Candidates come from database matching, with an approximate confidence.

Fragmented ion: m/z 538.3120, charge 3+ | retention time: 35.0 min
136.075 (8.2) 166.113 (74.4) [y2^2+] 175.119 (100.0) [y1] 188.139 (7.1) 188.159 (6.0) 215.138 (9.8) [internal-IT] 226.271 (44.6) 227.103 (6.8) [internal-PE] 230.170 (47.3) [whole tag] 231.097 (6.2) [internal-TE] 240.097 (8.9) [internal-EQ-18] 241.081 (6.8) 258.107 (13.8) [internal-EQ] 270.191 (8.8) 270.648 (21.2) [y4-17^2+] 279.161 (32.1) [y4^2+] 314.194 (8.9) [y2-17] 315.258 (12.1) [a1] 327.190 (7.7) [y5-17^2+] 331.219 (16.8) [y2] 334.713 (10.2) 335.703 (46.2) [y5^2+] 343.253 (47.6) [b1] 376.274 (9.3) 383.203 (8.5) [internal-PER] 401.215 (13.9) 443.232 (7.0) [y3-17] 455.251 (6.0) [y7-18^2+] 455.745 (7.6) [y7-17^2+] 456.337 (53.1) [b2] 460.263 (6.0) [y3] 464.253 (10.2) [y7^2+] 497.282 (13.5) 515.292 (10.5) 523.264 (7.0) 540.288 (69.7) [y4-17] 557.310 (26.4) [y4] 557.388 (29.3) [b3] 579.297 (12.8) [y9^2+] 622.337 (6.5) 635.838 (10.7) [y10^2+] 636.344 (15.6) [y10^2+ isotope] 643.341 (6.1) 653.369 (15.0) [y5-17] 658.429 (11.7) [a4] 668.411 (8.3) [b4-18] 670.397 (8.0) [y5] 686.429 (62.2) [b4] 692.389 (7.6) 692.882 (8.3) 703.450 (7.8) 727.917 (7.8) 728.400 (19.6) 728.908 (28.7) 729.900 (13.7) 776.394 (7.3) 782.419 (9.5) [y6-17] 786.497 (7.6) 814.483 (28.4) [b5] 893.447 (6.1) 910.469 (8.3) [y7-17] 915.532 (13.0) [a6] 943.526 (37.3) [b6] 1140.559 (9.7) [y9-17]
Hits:
* (+229.16)-LITEQELPERR, 99%
Precursor error: -0.3 ppm
Backbone bonds with an ion: 10 of 10
Protein: Dynamin-binding protein (DNMBP, Q6XZF7)
Organism: Homo sapiens
Neutral mass: 1611.914 Da
Order taken from the database: none

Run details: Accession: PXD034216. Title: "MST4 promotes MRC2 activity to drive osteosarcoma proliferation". Organism: Homo sapiens. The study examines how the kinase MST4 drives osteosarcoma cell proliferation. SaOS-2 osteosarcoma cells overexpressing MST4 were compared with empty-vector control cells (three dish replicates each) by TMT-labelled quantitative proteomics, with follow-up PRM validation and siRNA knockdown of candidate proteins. Sample conditions: strain: SaOS-2; material: osteosarcoma cells; tmt mix: MST4 overexpression and empty vector control, three replicates each. Digested with trypsin. The fragmentation method was HCD, and the measurements were made on Orbitrap Fusion.